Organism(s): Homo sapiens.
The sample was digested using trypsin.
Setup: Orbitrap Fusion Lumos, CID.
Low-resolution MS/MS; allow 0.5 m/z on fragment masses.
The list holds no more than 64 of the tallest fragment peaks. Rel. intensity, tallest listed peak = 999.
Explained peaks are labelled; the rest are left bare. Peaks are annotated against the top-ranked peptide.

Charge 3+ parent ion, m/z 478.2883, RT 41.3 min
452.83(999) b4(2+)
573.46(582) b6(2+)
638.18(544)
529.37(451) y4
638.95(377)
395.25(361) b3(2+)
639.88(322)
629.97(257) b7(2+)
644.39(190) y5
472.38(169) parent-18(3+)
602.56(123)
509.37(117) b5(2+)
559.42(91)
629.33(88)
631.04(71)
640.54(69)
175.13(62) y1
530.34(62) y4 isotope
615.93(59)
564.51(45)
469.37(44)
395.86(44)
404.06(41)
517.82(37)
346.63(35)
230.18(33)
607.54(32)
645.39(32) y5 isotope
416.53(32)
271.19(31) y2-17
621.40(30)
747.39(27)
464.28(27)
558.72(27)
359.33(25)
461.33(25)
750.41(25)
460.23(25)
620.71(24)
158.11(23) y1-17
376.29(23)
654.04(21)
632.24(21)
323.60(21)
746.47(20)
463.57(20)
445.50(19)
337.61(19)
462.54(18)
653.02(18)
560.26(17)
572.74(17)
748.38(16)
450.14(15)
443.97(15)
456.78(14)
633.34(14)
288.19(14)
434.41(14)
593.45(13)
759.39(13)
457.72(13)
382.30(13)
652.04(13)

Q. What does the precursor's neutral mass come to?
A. 1431.843 Da, i.e. (m/z − 1.00728) × 3.

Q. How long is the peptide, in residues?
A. Its length is 8 residues.

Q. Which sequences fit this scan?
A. [+229.1629]-SK[+229.1629]DDLQLR [very strong, 99%]